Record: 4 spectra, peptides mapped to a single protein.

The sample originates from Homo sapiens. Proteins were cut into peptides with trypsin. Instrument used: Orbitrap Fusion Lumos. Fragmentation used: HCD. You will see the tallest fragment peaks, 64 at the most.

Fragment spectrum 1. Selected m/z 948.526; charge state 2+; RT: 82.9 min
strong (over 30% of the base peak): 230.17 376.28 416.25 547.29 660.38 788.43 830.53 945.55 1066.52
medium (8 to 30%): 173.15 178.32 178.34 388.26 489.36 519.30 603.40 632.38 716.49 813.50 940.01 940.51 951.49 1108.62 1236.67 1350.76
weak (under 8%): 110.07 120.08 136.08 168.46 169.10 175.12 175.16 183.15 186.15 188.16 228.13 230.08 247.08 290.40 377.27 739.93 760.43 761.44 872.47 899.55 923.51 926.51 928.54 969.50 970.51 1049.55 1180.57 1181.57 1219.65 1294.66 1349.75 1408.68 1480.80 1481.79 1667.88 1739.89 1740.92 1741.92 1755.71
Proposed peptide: (tmt)-WMIQYN(deam)NLNLK(tmt)
How sure: 0.99
Other candidates: none found
Fragment ions: intact tag 230.17 | b2 547.29 | y5 830.53 | b1 416.25 | y1 376.28 | b4 788.43 | y6 945.55 | b3 660.38 | b6 1066.52 | y2 489.36 | y3 603.40 | b5 951.49 | y7 1108.62 | a1 388.26 | prec-NH3++ iso1 940.51 | y4 716.49 | a2 519.30 | y8 1236.67 | prec-NH3++ 940.01 | a3 632.38 | y5-NH3 813.50 | y9 iso1 1350.76 | y10 iso1 1481.79 | y9 1349.75 | Y immonium 136.08 | y8-NH3 1219.65 | y10 1480.80 | y6-NH3 928.54 | b7 iso1 1181.57 | b7 1180.57 | a4 760.43 | internal N(deam)N 230.08 | internal NL 228.13

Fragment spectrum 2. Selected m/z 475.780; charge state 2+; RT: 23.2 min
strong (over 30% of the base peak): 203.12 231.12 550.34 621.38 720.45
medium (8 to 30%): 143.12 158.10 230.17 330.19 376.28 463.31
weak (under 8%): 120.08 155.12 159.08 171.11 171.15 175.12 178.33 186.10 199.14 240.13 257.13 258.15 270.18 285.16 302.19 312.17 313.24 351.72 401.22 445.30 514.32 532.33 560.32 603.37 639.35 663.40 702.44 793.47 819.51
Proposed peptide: MVVASSK(tmt)
How sure: 0.99
Other candidates: none found
Fragment ions: a2 203.12 | y4 621.38 | y3 550.34 | y5 720.45 | b2 231.12 | y2 463.31 | y1 376.28 | intact tag 230.17 | internal VA-CO 143.12 | b3 330.19 | internal VA 171.11 | y4-H2O 603.37 | internal VV-CO 171.15 | a3 302.19 | y3-H2O 532.33 | y5-H2O 702.44 | internal VV 199.14 | y6 819.51 | internal VVA 270.18 | y5-H2O++ 351.72 | y2-H2O 445.30 | b3-H2O 312.17 | b4 401.22 | internal VAS 258.15 | internal VAS-H2O 240.13 | internal AS 159.08

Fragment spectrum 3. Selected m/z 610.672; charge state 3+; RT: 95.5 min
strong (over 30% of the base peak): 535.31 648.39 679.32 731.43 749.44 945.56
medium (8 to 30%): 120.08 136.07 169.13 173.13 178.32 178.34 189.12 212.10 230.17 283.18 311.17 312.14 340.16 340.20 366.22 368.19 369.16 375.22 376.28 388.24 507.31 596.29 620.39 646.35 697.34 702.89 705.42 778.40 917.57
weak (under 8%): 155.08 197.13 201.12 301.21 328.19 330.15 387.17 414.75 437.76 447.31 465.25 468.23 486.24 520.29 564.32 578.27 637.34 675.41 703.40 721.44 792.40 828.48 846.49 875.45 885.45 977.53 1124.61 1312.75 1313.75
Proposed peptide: (tmt)-ASFITPVPGGVGPMTVA
How sure: 0.99
Other candidates: none found
Fragment ions: b5 749.44 | b3 535.31 | b4 648.39 | b5-H2O 731.43 | b7 945.56 | internal PGGVG 368.19 | internal PV-CO 169.13 | internal VPGG 311.17 | internal PGG 212.10 | y2 189.12 | intact tag 230.17 | internal TV-CO 173.13 | b2 388.24 | internal PMT-H2O 312.14 | F immonium 120.08 | a7 917.57 | a3 507.31 | a4 620.39 | internal PG 155.08 | internal PV 197.13 | b1 301.21 | y10 885.45 | internal TV 201.12 | internal GPMT 387.17 | a5 721.44 | internal PGGVGP 465.25 | b12 iso1 1313.75 | b6-H2O 828.48 | b6 846.49 | internal PMT 330.15 | b12 1312.75

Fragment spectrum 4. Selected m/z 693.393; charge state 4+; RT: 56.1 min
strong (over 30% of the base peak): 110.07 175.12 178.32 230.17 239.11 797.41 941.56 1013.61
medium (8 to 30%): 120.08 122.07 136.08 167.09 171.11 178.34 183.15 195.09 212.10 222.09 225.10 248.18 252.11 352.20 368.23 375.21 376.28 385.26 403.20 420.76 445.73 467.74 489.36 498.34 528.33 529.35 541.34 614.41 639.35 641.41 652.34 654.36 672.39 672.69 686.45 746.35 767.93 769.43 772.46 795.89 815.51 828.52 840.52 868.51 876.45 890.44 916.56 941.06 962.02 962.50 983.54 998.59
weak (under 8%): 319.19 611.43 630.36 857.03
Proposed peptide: THLSLSHNPEQK(tmt)GVPTGFILPIR
How sure: 0.99
Other candidates: none found
Fragment ions: H immonium 110.07 | intact tag 230.17 | b2 239.11 | y9 1013.61 | y15++ iso1 941.56 | y1 175.12 | y15++ 941.06 | y7 815.51 | y3 385.26 | F immonium 120.08 | y3-NH3 368.23 | y8 916.56 | b3 352.20 | internal EQK(tmt)G 672.39 | y4 498.34 | internal PTGF 403.20 | internal PEQK(tmt)GV 868.51 | b8++ 445.73 | b8 890.44 | y5 611.43

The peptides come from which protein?
C-1-tetrahydrofolate synthase, cytoplasmic (MTHFD1, P11586).

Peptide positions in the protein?
ASFITPVPGGVGPMTVA (265-281), WMIQYNNLNLK (303-313), MVVASSK (589-595), THLSLSHNPEQKGVPTGFILPIR (867-889).

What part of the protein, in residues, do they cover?
6%, that is 58 of 935 residues.